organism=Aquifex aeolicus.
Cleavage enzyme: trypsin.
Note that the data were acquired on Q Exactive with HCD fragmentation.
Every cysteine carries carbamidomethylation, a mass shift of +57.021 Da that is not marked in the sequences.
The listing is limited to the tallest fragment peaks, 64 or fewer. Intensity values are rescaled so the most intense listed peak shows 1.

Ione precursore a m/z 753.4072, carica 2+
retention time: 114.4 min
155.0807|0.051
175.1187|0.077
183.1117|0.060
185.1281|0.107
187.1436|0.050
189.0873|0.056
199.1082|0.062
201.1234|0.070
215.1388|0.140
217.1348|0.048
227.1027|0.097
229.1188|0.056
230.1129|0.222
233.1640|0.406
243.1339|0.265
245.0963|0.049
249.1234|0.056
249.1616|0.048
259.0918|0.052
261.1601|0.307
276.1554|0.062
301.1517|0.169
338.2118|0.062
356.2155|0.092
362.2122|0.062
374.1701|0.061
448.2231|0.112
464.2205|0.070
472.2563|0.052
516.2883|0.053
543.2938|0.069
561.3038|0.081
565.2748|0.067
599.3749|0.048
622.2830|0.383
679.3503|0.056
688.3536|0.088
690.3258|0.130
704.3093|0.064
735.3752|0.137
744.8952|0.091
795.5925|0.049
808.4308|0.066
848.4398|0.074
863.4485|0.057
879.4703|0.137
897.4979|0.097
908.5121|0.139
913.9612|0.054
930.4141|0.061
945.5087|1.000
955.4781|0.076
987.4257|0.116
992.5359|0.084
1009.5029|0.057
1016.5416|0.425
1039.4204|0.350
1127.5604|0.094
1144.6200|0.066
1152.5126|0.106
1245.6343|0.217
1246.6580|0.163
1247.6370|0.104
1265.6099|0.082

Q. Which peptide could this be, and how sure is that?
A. IFTQAPLIGTGMEK (near certain)

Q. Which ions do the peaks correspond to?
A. int. TQ (230.11) | a2 (233.16) | int. FT (249.12) | b2 (261.16) | y2 (276.16) | int. TQA (301.15) | b3 (362.21) | int. FTQA (448.22) | y4 (464.22) | b4-H2O (472.26) | b5-H2O (543.29) | b5 (561.30) | y5 (565.27) | y6 (622.28) | y13-NH3^2+ (688.35) | y7 (735.38) | parent-NH3^2+ (744.90) | y8 (848.44) | y9 (945.51) | y10 (1016.54) | y11-NH3 (1127.56) | y11 (1144.62) | y12 (1245.63)

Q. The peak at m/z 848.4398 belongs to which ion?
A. Ion: y8. m/z: 848.4398. Corresponds to the last 8 residues (LIGTGMEK), charge 1+.

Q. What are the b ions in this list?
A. b2, b3 and b5.

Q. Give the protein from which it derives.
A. DNA-directed RNA polymerase subunit beta (rpoB, O67762), residues 774 to 787.

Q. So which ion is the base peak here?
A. The ion y9 gives the peak at m/z 945.5087; it corresponds to the last 9 residues (PLIGTGMEK), charge 1+.